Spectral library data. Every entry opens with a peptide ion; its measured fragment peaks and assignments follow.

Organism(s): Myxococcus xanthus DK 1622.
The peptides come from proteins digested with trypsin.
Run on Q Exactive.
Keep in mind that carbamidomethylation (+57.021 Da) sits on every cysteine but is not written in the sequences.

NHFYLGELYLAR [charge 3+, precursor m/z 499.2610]
104.053	68	?
110.072	750	imm(H)
112.087	64	imm(R-NH3)
115.087	57	?
116.071	48	?
120.081	999	imm(F)
129.066	60	?
129.102	661	?
130.087	61	?
131.118	40	?
132.081	38	?
136.076	669	imm(Y)
136.086	58	?
143.081	151	?
143.118	167	internal-LG-CO
147.113	75	?
157.134	560	internal-LA-CO
158.093	75	y1-NH3
159.077	55	internal-GE-CO
159.092	88	?
167.092	58	?
169.133	40	?
170.045	40	?
171.113	137	internal-LG
173.128	58	?
175.119	623	y1
183.113	54	?
183.150	164	?
185.128	186	internal-LA
185.164	124	?
187.071	180	internal-GE
197.128	43	?
199.181	58	?
201.124	195	?
207.112	57	?
211.143	55	?
213.160	67	?
215.139	198	?
217.135	46	?
218.134	46	?
227.174	42	?
227.472	42	?
233.165	44	?
239.114	177	?
241.118	59	?
245.130	46	?
246.155	156	y2
249.160	81	?
252.109	179	b2
257.161	65	?
258.145	136	?
272.172	176	?
274.187	52	?
275.172	45	?
286.141	50	?
288.202	159	?
300.156	51	internal-LGE
342.210	43	y3-NH3
354.165	46	?
354.205	44	?
359.240	235	y3
386.169	51	?
399.179	241	b3
400.226	73	?
445.255	86	?
522.307	392	y4
542.274	63	?
562.241	203	b4
563.236	48	?
573.313	195	?
591.295	57	?
617.815	191	?
635.386	166	y5
681.857	56	?
755.895	58	?
801.423	73	?
821.450	62	y7
861.393	62	b7
862.394	79	?
894.452	54	?
P(correct): 0.99

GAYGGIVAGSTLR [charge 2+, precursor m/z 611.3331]
86.097	442	imm(L/I)
101.071	65	a2
110.072	39	?
115.086	10	?
120.081	61	?
129.066	40	b2
129.102	57	?
130.086	35	?
131.082	10	?
136.076	999	imm(Y)
143.118	77	internal-GI-CO
147.113	48	?
157.097	20	?
157.133	24	?
158.093	26	y1-NH3
159.076	24	?
159.092	34	?
159.113	10	?
166.086	41	?
169.134	28	?
171.113	46	internal-GI
173.128	32	?
175.119	181	y1
183.113	23	?
185.092	21	?
185.129	29	?
186.088	26	?
187.145	11	internal-TL-CO
193.097	21	internal-YG-CO
197.128	57	internal-TL-H2O
200.140	21	?
201.123	34	?
207.112	28	?
215.114	23	?
215.139	21	internal-TL
221.092	71	internal-YG
228.134	57	internal-GGI
233.095	31	?
243.109	58	?
246.157	10	?
247.108	42	?
254.150	27	?
260.197	23	?
261.090	18	?
271.176	26	y2-NH3
274.118	20	b3-H2O
278.114	143	internal-YGG
285.155	10	?
288.202	20	y2
292.130	45	b3
295.140	44	?
299.171	10	?
304.129	34	?
304.160	13	?
321.157	31	a4
327.203	24	internal-GGIV
328.197	33	?
346.175	23	?
349.149	45	b4
356.199	34	?
360.192	26	?
361.151	29	?
363.203	116	?
378.178	70	a5
389.251	20	y3
391.197	42	internal-YGGI
403.197	34	?
406.172	68	b5
417.212	52	?
434.242	16	?
462.273	10	?
473.252	19	?
474.234	45	?
476.283	31	y4
491.261	98	a6
501.243	24	b6-H2O
516.283	18	y5-NH3
519.256	23	b6
528.290	41	?
533.304	296	y5
590.326	19	?
602.332	23	prec-H2O++
604.341	463	y6
620.348	19	?
703.410	702	y7
749.389	17	?
786.409	18	?
816.492	118	y8
864.415	23	?
873.515	190	y9
930.536	394	y10
951.443	70	?
974.518	32	?
1093.597	31	y11
P(correct): 0.99

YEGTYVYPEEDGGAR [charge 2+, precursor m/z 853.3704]
129.102	13	?
136.076	526	imm(Y)
159.077	15	internal-GT
175.119	56	y1
202.086	28	?
235.144	50	internal-YV-CO
237.123	16	?
247.107	13	?
252.097	16	?
263.140	63	internal-YV
265.118	309	a2
270.108	55	internal-EGT-H2O
288.119	30	internal-EGT
293.113	245	b2
299.139	36	?
304.129	106	?
322.139	73	a3
327.134	33	?
350.136	99	b3
360.199	313	y4
364.187	18	internal-TYV
383.158	28	?
387.166	13	?
393.214	16	?
405.175	58	?
406.162	51	?
411.154	30	?
415.161	13	?
415.685	38	y8++
421.208	40	internal-GTYV
423.188	43	a4
426.203	30	internal-YVY
433.173	200	b4-H2O
451.183	91	b4
467.192	11	?
471.171	13	internal-PEED
475.226	62	y5
487.221	13	?
497.218	46	y9++
504.244	15	?
505.229	18	?
522.253	14	?
532.241	85	?
550.251	42	?
551.215	45	?
566.260	13	?
568.242	40	?
569.226	39	?
578.219	12	?
584.270	14	?
586.251	58	a5
596.231	67	b5-H2O
604.269	71	y6
614.244	42	b5
650.278	14	?
667.308	13	?
668.288	25	?
685.319	44	a6
695.301	64	b6-H2O
713.312	17	b6
732.283	10	?
733.309	34	y7
808.403	11	?
812.347	16	y8-H2O
813.341	44	y8-NH3
830.363	999	y8
858.366	14	b7-H2O
899.530	11	?
975.417	18	y9-H2O
976.409	30	y9-NH3
993.427	857	y9
1092.495	414	y10
1255.558	230	y11
1356.606	31	y12
1413.630	214	y13
1542.670	14	y14
P(correct): 0.99